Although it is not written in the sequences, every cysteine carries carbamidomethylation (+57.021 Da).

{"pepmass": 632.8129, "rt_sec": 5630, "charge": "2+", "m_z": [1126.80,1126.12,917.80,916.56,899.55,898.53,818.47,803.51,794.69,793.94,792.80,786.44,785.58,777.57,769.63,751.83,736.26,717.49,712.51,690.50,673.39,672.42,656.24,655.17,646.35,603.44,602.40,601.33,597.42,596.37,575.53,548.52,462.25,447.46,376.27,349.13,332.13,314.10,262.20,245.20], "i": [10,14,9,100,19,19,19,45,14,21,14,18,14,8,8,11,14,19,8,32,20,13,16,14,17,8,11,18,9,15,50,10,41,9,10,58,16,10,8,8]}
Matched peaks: 262.20 = y2+ +NE; 349.13 = y3+ +S; 462.25 = y4+ +I; 575.53 = y5+ +L; 646.35 = y6+ +A; 717.49 = y7+ +A; 818.47 = y8+ +T; 376.27 = b3+ +NNF; 690.50 = b7+; 803.51 = b8+ +L; 916.56 = b9+ +I; 245.20 = y2-NH3+; 332.13 = y3-NH3+; 601.33 = b6-H2O+; 672.42 = b7-H2O+; 673.39 = b7-NH3+; 786.44 = b8-NH3+; 898.53 = b9-H2O+; 899.55 = b9-NH3+
Potential peptides:
1. NNFATAALISNE | very high
Mods: none; Molecular formula: C54H85N15O20; Theoretical neutral mass: 1263.6095 Da; Precursor mass error: +1.4 ppm; Share of listed intensity explained: 68%; Precursor neutral mass: 1263.611 Da; Residues the ladder does not order: N1-F3, N11-E12

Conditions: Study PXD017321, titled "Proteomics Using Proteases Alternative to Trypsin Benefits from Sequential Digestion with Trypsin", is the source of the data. Taxon: Schizosaccharomyces pombe OY26. The study compares proteases alternative to trypsin (elastase, AspN, GluC, chymotrypsin, proteinase K), alone or in sequential digestion with trypsin, for protein identification and sequence coverage in fission yeast whole cell lysates. The runs deposited here are replicate digests of one lysate with AspN or GluC. Digested with Glu-C. Spectra from LTQ Orbitrap Elite, fragmentation method CID. Fragment masses are of low resolution, good to about 0.5 m/z.